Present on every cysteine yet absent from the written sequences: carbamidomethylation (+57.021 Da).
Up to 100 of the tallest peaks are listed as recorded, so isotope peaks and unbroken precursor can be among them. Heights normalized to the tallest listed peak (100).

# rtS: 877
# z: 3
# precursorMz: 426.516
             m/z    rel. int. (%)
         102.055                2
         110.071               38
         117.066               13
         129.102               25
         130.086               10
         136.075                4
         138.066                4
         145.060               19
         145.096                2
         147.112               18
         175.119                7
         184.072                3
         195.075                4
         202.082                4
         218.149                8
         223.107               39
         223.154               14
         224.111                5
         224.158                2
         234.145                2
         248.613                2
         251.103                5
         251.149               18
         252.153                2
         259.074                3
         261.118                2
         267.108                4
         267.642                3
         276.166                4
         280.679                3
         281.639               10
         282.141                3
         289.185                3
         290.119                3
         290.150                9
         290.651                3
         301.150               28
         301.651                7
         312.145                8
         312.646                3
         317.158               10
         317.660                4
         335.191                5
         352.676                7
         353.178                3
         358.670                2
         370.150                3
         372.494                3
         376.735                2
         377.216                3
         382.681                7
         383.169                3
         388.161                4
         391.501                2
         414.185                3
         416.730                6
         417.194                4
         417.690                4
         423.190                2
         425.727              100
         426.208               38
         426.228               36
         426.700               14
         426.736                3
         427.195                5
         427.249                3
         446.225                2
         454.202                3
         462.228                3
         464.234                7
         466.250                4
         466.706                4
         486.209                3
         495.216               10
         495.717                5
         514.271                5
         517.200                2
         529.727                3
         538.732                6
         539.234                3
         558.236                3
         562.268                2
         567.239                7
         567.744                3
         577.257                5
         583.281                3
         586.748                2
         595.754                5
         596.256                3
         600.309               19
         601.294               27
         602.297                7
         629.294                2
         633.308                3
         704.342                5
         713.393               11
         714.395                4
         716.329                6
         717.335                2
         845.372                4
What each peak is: [(175.119, "y1"), (276.166, "y2"), (377.216, "y3"), (514.271, "y4"), (629.294, "y5"), (716.329, "y6"), (358.670, "y6^2+"), (845.372, "y7"), (423.190, "y7^2+"), (466.706, "y8^2+"), (495.216, "y9^2+"), (538.732, "y10^2+"), (567.239, "y11^2+"), (595.754, "y12^2+"), (145.060, "b2"), (202.082, "b3"), (414.185, "y7-18^2+"), (486.209, "y9-18^2+"), (529.727, "y10-18^2+"), (558.236, "y11-18^2+"), (586.748, "y12-18^2+"), (184.072, "b3-18"), (117.066, "a2"), (102.055, "immonium E"), (110.071, "immonium H"), (495.717, "y9^2+ M+1"), (539.234, "y10^2+ M+1"), (567.744, "y11^2+ M+1"), (596.256, "y12^2+ M+1"), (717.335, "y6 M+1")]
Proposed peptide: SGGSGSESDHTTR [99%]
Modifications: none
Calculated monoisotopic mass: 1276.5280 Da
Intensity explained: 22%
From protein: Segment polarity protein dishevelled homolog DVL-3 (DVL3, Q92997)
Residues: 598-610
Species: Homo sapiens
Precursor neutral mass: 1276.526 Da

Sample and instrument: Sample: Homo sapiens. Recorded for this sample: material: primary fallopian tube epithelial cells. Digested with trypsin. Fragmentation was carried out by HCD.